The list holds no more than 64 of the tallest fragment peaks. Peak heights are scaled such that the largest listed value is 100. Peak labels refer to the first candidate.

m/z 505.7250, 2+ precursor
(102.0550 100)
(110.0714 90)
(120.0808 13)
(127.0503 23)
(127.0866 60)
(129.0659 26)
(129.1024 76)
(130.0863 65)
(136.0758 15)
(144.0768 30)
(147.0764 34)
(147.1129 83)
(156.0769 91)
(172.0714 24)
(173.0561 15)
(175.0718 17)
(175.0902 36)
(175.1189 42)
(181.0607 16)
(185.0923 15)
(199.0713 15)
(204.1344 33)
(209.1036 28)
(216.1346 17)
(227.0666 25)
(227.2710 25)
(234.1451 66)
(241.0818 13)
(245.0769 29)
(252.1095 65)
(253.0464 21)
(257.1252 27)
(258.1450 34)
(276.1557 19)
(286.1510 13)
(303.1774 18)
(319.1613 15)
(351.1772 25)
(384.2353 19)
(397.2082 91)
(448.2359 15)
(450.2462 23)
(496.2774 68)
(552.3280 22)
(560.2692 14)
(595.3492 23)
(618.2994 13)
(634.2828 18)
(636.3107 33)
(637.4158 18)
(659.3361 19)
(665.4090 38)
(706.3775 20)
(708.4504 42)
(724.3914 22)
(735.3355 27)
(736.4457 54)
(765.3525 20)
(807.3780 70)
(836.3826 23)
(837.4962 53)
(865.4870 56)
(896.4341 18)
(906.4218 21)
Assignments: y1 +K (147.1129) | y2 +G (204.1344) | y3 +D (319.1613) | y5 +EW (634.2828) | y6 +T (735.3355) | y7 +T (836.3826) | b2 +SS (175.0718) | y1-H2O (129.1024) | y1-NH3 (130.0863) | a2 (147.0764) | imm(E) (102.0550)
Candidate: SSTTEWDGK
Est. probability: 90%
Error: +0.2 ppm; Share of listed intensity explained: 22%; Bonds covered: 6 of 8; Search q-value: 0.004; Residues the ladder does not order: E5-W6

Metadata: Digestion enzyme: trypsin. These are HCD spectra.